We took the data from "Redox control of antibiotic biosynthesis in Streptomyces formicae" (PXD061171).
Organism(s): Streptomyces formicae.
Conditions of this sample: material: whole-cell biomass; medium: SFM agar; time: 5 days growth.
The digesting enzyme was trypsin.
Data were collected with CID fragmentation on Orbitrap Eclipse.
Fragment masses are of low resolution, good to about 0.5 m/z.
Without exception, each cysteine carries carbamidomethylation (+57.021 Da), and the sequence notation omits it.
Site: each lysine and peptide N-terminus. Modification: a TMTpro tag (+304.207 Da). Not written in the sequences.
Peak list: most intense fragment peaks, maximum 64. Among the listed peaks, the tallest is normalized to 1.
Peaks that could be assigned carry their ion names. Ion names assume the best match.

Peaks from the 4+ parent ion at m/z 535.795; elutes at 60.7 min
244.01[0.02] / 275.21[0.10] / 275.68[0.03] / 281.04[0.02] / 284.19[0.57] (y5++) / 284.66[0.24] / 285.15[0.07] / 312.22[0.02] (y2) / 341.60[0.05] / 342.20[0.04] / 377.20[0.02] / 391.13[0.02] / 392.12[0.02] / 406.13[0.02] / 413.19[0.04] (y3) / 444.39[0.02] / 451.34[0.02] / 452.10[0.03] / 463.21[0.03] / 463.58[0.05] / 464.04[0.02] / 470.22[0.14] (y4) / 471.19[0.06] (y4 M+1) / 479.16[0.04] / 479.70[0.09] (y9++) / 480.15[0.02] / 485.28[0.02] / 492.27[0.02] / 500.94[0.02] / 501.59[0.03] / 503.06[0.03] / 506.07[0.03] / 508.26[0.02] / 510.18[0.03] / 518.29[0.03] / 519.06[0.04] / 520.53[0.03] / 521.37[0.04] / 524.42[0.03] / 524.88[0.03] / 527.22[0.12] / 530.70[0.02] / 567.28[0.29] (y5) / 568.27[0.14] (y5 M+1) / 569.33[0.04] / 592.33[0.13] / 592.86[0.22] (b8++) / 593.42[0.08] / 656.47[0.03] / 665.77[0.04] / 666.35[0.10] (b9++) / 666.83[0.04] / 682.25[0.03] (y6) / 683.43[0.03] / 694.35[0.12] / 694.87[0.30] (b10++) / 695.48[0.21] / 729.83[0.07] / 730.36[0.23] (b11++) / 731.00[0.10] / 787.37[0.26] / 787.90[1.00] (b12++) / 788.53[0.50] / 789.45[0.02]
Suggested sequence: VLRPQAVDFGADPGTHR
ID confidence: 0.99
Close rivals: n/a
Modifications: only the fixed ones; Intensity explained: 51%; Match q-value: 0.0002; Protein: Aldehyde dehydrogenase (KY5_5044c, A0A291QEM8); Precursor neutral mass: 2139.151 Da; Order not shown by the fragments: V1-D8, H16-R17